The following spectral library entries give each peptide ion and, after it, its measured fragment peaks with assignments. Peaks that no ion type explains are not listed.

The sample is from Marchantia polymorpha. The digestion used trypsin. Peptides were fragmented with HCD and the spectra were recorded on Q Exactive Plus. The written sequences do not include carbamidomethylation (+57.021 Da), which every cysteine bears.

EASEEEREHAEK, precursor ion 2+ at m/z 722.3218
102.055, 5% a1
110.072, 5% imm. H
129.102, 13% y1-H2O
130.086, 6% y1-NH3
147.113, 16% y1
173.092, 11% a2
183.076, 5% b2-H2O
199.071, 2% SE-H2O internal
201.086, 7% b2
217.081, 2% SE internal
258.144, 15% y2-H2O
270.107, 5% b3-H2O
276.155, 16% y2
288.119, 3% b3
346.125, 2% SEE internal
347.192, 22% y3
484.253, 7% y4
514.243, 3% y8++
540.224, 10% b9-H2O++
549.228, 19% b9++
575.743, 8% b10-H2O++
578.763, 4% y9++
584.747, 20% b10++
595.281, 2% y5-H2O
613.770, 3% y10-NH3++
622.281, 22% y10++
640.263, 16% b11-H2O++
649.268, 46% b11++
657.798, 13% y11++
713.315, 100% prec-H2O++
769.397, 6% y6
831.348, 4% b7
898.437, 7% y7
932.399, 2% a8
960.389, 10% b8
1027.480, 5% y8
1069.454, 2% a9
1097.447, 16% b9
1150.467, 3% b10-H2O
1168.485, 15% b10
1243.552, 8% y10
1279.507, 2% b11-H2O
1297.526, 7% b11
Confidence in the match: confident

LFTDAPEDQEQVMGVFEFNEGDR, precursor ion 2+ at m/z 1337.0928
120.081, 16% imm. F
175.118, 39% y1
199.107, 6% PE-CO internal
227.102, 13% PE internal
233.164, 22% a2
249.123, 7% FT internal
261.159, 23% b2
288.117, 21% TDA internal
342.128, 18% PED internal
347.167, 33% y3
364.147, 11% FTD internal
413.164, 7% DAPE internal
435.185, 19% FTDA internal
459.221, 8% b4-H2O
470.186, 20% PEDQ internal
476.207, 19% y4
477.230, 14% b4
520.275, 18% a5
530.257, 12% b5-H2O
548.269, 22% b5
590.250, 36% y5
599.229, 22% PEDQE internal
727.284, 23% PEDQEQ internal
737.319, 48% y6
866.358, 40% y7
889.384, 7% b8
1013.428, 100% y8
1017.438, 8% b9
1063.459, 14% y18++
1112.507, 17% y9
1147.481, 7% y20-H2O++
1169.517, 72% y10
1170.521, 76% y10 13C
1300.557, 78% y11
1301.558, 81% y11 13C
1356.586, 7% b12-NH3
1399.629, 28% y12
1400.629, 36% y12 13C
1527.680, 19% y13
1528.687, 24% y13 13C
1767.757, 6% y15-NH3
Confidence in the match: confident

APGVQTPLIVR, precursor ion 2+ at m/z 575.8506
141.102, 33% a2
155.081, 20% PG internal
169.097, 23% b2
175.118, 20% y1
226.118, 29% b3
228.134, 5% VQ internal
254.149, 19% PGV internal
274.187, 7% y2
297.191, 38% a4
325.186, 22% b4
382.207, 15% PGVQ internal
387.270, 4% y3
453.244, 6% b5
531.325, 14% y10-H2O++
536.284, 4% b6-H2O
540.331, 100% y10++
554.293, 4% b6
566.844, 6% prec-H2O++
597.407, 47% y5
698.453, 41% y6
808.502, 6% y7-H2O
809.492, 8% y7-NH3
826.512, 83% y7
925.588, 10% y8
982.601, 64% y9
Confidence in the match: confident

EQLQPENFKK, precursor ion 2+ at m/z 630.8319
101.071, 8% imm. Q
102.055, 13% a1
129.102, 41% y1-H2O
130.086, 7% y1-NH3
147.112, 16% y1
227.102, 4% PE internal
240.098, 43% b2-H2O
242.150, 24% QL internal
258.108, 32% b2
353.181, 28% b3-H2O
370.209, 9% QLQ internal
371.191, 8% b3
437.228, 9% y7-NH3++
488.211, 7% PENF internal
536.313, 6% y4
616.306, 10% PENFK internal
745.382, 5% y6-NH3
762.414, 100% y6
872.456, 5% y7-H2O
873.450, 17% y7-NH3
890.467, 7% y7
1003.551, 19% y8
Confidence in the match: confident